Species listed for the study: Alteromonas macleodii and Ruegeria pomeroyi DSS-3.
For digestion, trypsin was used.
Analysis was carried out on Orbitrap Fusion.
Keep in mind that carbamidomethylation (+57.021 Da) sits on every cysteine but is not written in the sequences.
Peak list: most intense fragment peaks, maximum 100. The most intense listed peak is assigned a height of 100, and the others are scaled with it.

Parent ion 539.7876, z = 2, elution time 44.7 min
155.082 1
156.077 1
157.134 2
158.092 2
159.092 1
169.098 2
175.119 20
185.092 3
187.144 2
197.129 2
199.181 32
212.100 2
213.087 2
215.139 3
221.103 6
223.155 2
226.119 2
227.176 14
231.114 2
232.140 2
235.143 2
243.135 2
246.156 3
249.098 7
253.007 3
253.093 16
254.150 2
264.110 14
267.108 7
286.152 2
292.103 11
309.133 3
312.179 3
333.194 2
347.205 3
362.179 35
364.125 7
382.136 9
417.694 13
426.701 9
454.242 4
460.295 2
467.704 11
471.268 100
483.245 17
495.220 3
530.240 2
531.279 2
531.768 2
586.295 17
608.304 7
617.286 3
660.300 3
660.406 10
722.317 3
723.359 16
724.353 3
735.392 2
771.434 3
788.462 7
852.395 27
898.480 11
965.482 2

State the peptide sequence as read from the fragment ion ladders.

Neutral mass 1077.561 Da (precursor m/z 539.7876, 2+).

y series, C-terminal residue first, counted from water plus a proton (19.018):
y1 175.119: +156.101 = R
y2 246.156: +71.037 = A
y4 471.268: +225.112 = a gap that may be P + Q (this step gives no order)
y5 586.295: +115.027 = D
y6 723.359: +137.064 = H
y7 852.395: +129.036 = E
y8 965.482: +113.087 = L/I
Last y ion to MH+: 113.09 = L/I

For the b series, read from the N-terminus and start from a proton (1.007):
b2 227.176: +226.169 = a gap consistent with L/I + L/I
b(n) 608.304: +381.128 = an unread stretch

That gives LLEHD<225.112>AR; these steps do not settle the rest. Leu and Ile weigh the same, so both are written L.

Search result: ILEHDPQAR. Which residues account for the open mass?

Gap 225.112 -> PQ (225.111)
Total: 1077.557 Da calculated, 1077.561 Da from the precursor.

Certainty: 99%
Peak annotations: 471.268 (y4), 362.179 (y6++), 199.181 (a2), 852.395 (y7), 175.119 (y1), 586.295 (y5), 483.245 (y8++), 723.359 (y6), 253.093 (internal-HD), 227.176 (b2), 417.694 (y7-H2O++), 382.136 (internal-EHD), 426.701 (y7++), 608.304 (b5), 364.125 (internal-EHD-H2O), 249.098 (internal-EH-H2O), 267.108 (internal-EH), 454.242 (y4-NH3), 495.220 (internal-LEHD), 215.139 (internal-LE-CO), 185.092 (internal-DP-CO), 246.156 (y2), 158.092 (y1-NH3), 965.482 (y8), 226.119 (internal-PQ), 243.135 (internal-LE), 213.087 (internal-DP)